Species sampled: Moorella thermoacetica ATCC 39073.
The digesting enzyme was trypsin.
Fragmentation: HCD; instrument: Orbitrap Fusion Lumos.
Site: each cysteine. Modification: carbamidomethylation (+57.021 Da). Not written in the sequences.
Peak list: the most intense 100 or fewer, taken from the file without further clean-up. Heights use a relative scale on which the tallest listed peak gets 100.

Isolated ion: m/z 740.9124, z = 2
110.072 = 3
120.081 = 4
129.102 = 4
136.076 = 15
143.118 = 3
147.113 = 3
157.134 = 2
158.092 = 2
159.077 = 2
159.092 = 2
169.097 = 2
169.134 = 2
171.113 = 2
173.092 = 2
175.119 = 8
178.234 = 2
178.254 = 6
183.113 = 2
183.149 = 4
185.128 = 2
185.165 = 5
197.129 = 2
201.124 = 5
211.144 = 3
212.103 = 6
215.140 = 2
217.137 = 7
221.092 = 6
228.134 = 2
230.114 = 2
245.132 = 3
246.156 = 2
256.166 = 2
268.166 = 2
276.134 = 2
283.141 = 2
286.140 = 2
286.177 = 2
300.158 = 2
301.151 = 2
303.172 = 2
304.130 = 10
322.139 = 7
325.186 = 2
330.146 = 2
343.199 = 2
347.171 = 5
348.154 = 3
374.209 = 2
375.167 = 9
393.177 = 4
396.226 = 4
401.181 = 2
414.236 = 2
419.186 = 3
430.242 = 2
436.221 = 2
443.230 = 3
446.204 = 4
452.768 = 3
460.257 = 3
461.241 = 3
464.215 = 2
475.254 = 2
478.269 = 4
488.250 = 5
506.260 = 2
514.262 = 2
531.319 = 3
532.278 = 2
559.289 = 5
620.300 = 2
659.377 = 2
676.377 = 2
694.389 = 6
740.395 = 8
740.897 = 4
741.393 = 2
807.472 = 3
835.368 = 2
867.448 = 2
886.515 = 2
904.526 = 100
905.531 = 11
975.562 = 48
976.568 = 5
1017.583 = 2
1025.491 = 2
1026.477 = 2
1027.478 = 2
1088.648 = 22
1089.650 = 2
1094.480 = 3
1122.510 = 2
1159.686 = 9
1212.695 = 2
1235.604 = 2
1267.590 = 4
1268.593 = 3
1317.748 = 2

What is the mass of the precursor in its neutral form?
Neutral mass: 1479.810 Da; formula: (m/z − 1.00728) × 2.

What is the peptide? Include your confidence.
YGTALAPIYTLAAR [high, 99%]

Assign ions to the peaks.
175.119	y1
246.156	y2
694.389	y6
807.472	y7
904.526	y8
452.768	y8++
975.562	y9
1088.648	y10
1159.686	y11
1317.748	y13
659.377	y13++
221.092	b2
322.139	b3
393.177	b4
506.260	b5
158.092	y1-NH3
676.377	y6-H2O
886.515	y8-H2O
304.130	b3-H2O
375.167	b4-H2O
488.250	b5-H2O
559.289	b6-H2O
478.269	a5
157.134	AL-CO internal
159.077	GT internal
169.097	AP internal
173.092	TA internal
183.149	PI-CO internal
185.128	AL internal
197.129	TL-H2O internal
211.144	PI internal
212.103	GTA-H2O internal
215.140	TL internal
230.114	GTA internal
256.166	ALA internal
268.166	TAL-H2O internal
286.177	TAL internal
343.199	GTAL internal
374.209	PIY internal
475.254	PIYT internal
136.076	imm(Y)
905.531	y8 isotope
976.568	y9 isotope
1089.650	y10 isotope
Likely co-fragmented peptide: MLLSSLTDDELDK/2 at m/z 740.36, with y1 147.113, b2 245.132, b5 532.278, y7 835.368, y10 1122.510, y11 1235.604